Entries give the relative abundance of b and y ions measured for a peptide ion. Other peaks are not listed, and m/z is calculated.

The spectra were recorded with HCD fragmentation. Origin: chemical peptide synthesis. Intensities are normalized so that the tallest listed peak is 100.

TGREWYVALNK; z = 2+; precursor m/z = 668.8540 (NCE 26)
147.113	30	y1
261.156	79	y2
315.178	4	b3
374.240	28	y3
397.185	3	b6^2
444.220	4	b4
445.277	30	y4
446.719	14	b7^2
482.238	22	b8^2
538.780	3	b9^2
544.345	10	y5
630.299	4	b5
707.409	3	y6
793.363	24	b6
892.431	56	b7
963.468	94	b8
1022.531	4	y8
1076.552	100	b9
1190.595	39	b10

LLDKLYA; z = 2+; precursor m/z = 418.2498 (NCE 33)
227.175	21	b2
253.118	32	y2
366.202	15	y3
470.297	100	b4
494.297	17	y4
583.381	23	b5
609.324	60	y5
722.408	29	y6

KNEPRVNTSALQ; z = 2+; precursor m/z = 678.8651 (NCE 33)
147.076	100	y1
260.160	43	y2
331.198	2	y3
372.188	10	b3
418.230	1	y4
470.254	3	b8^2
513.770	16	b9^2
549.289	62	b10^2
605.831	37	b11^2
625.342	2	b5
724.410	2	b6
838.453	4	b7
888.490	1	y8
939.501	2	b8
985.543	20	y9
1026.533	6	b9
1097.570	41	b10
1114.585	6	y10
1210.654	25	b11
1228.628	13	y11

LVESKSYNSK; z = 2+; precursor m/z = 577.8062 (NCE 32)
147.113	49	y1
213.160	54	b2
234.145	25	y2
342.202	7	b3
407.209	16	y7^2
471.730	23	y8^2
511.251	13	y4
598.283	38	y5
726.378	17	y6
813.410	39	y7
942.453	100	y8
1041.521	11	y9

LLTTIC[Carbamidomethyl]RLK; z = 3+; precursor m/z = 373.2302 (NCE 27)
147.113	16	y1
227.175	17	b2
260.197	5	y2
345.210	22	y5^2
395.734	39	y6^2
416.298	8	y3
446.258	100	y7^2
502.800	40	y8^2
576.329	60	y4
689.413	61	y5
790.460	36	y6
891.508	11	y7

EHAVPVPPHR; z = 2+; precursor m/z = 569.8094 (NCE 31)
175.119	3	y1
267.109	24	b2
338.146	44	b3
437.214	18	b4
505.288	3	y9^2
506.283	14	y4
605.352	1	y5
633.336	1	b6
702.405	100	y6
801.473	13	y7
872.510	23	y8

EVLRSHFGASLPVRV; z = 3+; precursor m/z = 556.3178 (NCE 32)
229.118	6	b2
235.658	13	y4^2
274.187	4	y2
292.200	2	y5^2
361.701	32	b6^2
371.235	10	y7^2
373.256	4	y3
435.235	20	b7^2
463.746	48	b8^2
470.309	100	y4
473.279	1	y9^2
498.303	3	b4
499.264	28	b9^2
541.809	2	y10^2
542.780	25	b10^2
583.393	18	y5
585.336	10	b5
599.322	5	b11^2
663.375	6	y12^2
670.425	43	y6
719.917	30	y13^2
722.394	65	b6
741.462	22	y7
769.452	4	y14^2
798.483	68	y8
869.463	1	b7
926.484	1	b8
945.552	12	y9
997.521	2	b9
1084.553	2	b10
1197.637	1	b11

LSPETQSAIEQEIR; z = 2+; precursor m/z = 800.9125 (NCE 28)
175.119	5	y1
201.123	3	b2
288.203	7	y2
417.246	4	y3
427.219	2	b4
528.266	2	b5
545.304	8	y4
587.807	2	y10^2
656.325	2	b6
674.347	19	y5
700.854	100	y12^2
744.370	8	y13^2
787.431	17	y6
814.394	2	b8
858.468	16	y7
927.478	2	b9
945.500	34	y8
1056.521	3	b10
1073.559	16	y9
1174.606	27	y10
1303.649	6	y11
1400.702	7	y12